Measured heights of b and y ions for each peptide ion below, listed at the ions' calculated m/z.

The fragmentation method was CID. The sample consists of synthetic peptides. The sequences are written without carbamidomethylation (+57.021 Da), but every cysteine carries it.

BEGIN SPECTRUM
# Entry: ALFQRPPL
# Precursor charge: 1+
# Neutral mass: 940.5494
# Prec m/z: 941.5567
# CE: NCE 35
m/z (Th), Relative intensity, annotation
326.207, 10.21, y3
332.197, 2.21, b3
460.255, 3.18, b4
482.309, 2.53, y4
610.367, 2.51, y5
616.357, 100.00, b5
713.409, 2.92, b6
757.436, 1.79, y6
810.462, 25.27, b7
870.520, 0.58, y7
END SPECTRUM

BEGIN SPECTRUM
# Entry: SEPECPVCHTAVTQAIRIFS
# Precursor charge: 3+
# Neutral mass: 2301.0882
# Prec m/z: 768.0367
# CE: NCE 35
m/z (Th), Relative intensity, annotation
217.082, 1.13, b2
253.118, 8.51, y2
314.135, 2.90, b3
318.197, 5.56, y5++
366.202, 6.14, y3
443.177, 8.19, b4
468.269, 6.18, y8++
522.303, 24.44, y4
548.713, 3.45, b9++
553.322, 7.25, y10++
599.237, 19.05, b10++
603.208, 19.00, b5
634.755, 12.94, b11++
635.388, 33.38, y5
672.375, 8.75, y12++
684.290, 100.00, b12++
700.261, 18.97, b6
706.425, 26.90, y6
734.813, 20.67, b13++
752.390, 24.55, y13++
798.843, 14.14, b14++
799.329, 10.25, b7
801.925, 4.76, y14++
834.361, 39.05, b15++
834.483, 39.05, y7
850.451, 34.54, y15++
890.903, 20.76, b16++
930.466, 27.87, y16++
935.531, 23.55, y8
959.360, 5.22, b8
994.988, 9.93, y17++
1034.599, 31.91, y9
1096.419, 2.41, b9
1099.030, 10.66, b19++
1105.636, 3.16, y10
1108.035, 4.22, y19++
1197.466, 1.69, b10
1206.684, 2.44, y11
1343.743, 0.91, y12
1367.572, 3.49, b12
END SPECTRUM

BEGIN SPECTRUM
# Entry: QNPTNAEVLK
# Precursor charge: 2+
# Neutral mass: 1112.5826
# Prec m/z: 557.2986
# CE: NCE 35
m/z (Th), Relative intensity, annotation
243.109, 17.68, b2
260.197, 55.86, y2
280.176, 5.81, y5++
337.198, 3.34, y6++
340.162, 4.57, b3
359.265, 13.07, y3
436.248, 90.43, y8++
488.308, 21.69, y4
493.269, 67.04, y9++
559.345, 1.49, y5
626.289, 19.63, b6
673.388, 84.23, y6
755.332, 7.93, b7
774.436, 19.65, y7
854.400, 32.84, b8
871.488, 60.11, y8
967.484, 96.44, b9
985.531, 100.00, y9
END SPECTRUM

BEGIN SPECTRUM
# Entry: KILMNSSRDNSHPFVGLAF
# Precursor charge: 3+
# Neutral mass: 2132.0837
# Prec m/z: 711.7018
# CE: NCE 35
m/z (Th), Relative intensity, annotation
237.123, 6.29, y2
242.186, 3.18, b2
344.197, 0.59, b6++
350.207, 1.42, y3
355.270, 1.78, b3
407.229, 1.74, y4
444.242, 1.53, y8++
465.763, 1.25, b8++
486.311, 2.65, b4
506.297, 4.34, y5
523.277, 3.62, b9++
580.298, 3.52, b10++
600.354, 3.79, b5
602.293, 2.74, y11++
623.814, 50.61, b11++
653.366, 3.57, y6
680.344, 5.96, y12++
687.386, 1.81, b6
692.344, 38.06, b12++
740.870, 1.75, b13++
750.419, 12.18, y7
767.376, 1.72, y14++
774.418, 1.22, b7
814.404, 16.06, b14++
824.397, 2.83, y15++
863.938, 38.69, b15++
887.477, 2.17, y8
889.918, 2.92, y16++
892.449, 28.79, b16++
930.519, 2.60, b8
946.460, 29.76, y17++
948.991, 85.07, b17++
974.509, 0.96, y9
984.510, 100.00, b18++
1003.002, 19.35, y18++
1045.546, 1.48, b9
1088.552, 2.08, y10
1159.589, 0.94, b10
1203.579, 0.62, y11
1246.621, 0.37, b11
1383.680, 0.89, b12
1446.712, 0.13, y13
1627.801, 0.11, b14
END SPECTRUM

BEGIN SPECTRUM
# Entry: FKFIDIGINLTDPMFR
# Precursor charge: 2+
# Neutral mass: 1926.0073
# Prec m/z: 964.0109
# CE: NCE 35
m/z (Th), Relative intensity, annotation
276.171, 1.64, b2
322.187, 1.31, y2
423.239, 6.11, b3
453.228, 1.05, y3
497.245, 0.48, y8++
536.323, 8.03, b4
550.281, 100.00, y4
581.337, 0.62, b10++
582.298, 0.87, y10++
638.840, 0.82, y11++
651.350, 17.98, b5
665.308, 9.76, y5
689.374, 1.44, b12++
696.353, 1.48, y12++
752.895, 1.16, y13++
764.434, 20.68, b6
766.355, 11.69, y6
803.421, 3.30, b14++
821.456, 7.15, b7
826.429, 2.18, y14++
879.439, 10.22, y7
890.477, 7.41, y15++
934.540, 20.86, b8
993.482, 28.03, y8
1048.583, 5.62, b9
1106.566, 12.05, y9
1161.667, 9.34, b10
1163.588, 61.77, y10
1262.714, 9.78, b11
1276.672, 38.35, y11
1377.741, 69.92, b12
1391.699, 24.28, y12
1474.794, 0.71, b13
1504.783, 9.48, y13
1605.834, 1.09, b14
1651.851, 13.27, y14
1752.903, 3.22, b15
END SPECTRUM

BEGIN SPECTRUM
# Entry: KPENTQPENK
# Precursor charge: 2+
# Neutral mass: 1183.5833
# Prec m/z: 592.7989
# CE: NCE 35
m/z (Th), Relative intensity, annotation
226.155, 84.91, b2
261.156, 25.29, y2
355.198, 37.72, b3
390.198, 11.51, y3
487.251, 61.13, y4
570.288, 70.36, b5
698.347, 100.00, b6
716.357, 43.92, y6
795.400, 20.45, b7
924.442, 35.52, b8
959.443, 18.54, y8
1038.485, 30.98, b9
1056.496, 33.37, y9
END SPECTRUM

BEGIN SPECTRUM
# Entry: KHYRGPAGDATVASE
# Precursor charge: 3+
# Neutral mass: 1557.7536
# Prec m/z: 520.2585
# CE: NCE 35
m/z (Th), Relative intensity, annotation
148.060, 1.89, y1
235.092, 19.47, y2
266.161, 0.14, b2
293.166, 0.02, b4++
306.130, 5.73, y3
370.204, 0.03, b6++
405.198, 1.57, y4
429.224, 0.13, b3
434.233, 0.20, b8++
491.746, 2.91, b9++
506.246, 0.65, y5
527.265, 0.62, b10++
565.775, 0.09, y12++
577.789, 6.09, b11++
585.326, 0.13, b4
627.323, 34.77, b12++
642.347, 0.62, b5
662.841, 77.29, b13++
692.310, 0.25, y7
706.357, 100.00, b14++
715.837, 3.84, y14++
739.400, 0.01, b6
749.331, 0.05, y8
810.437, 0.06, b7
867.458, 0.02, b8
974.443, 0.01, y11
982.485, 0.07, b9
1293.607, 0.01, y13
END SPECTRUM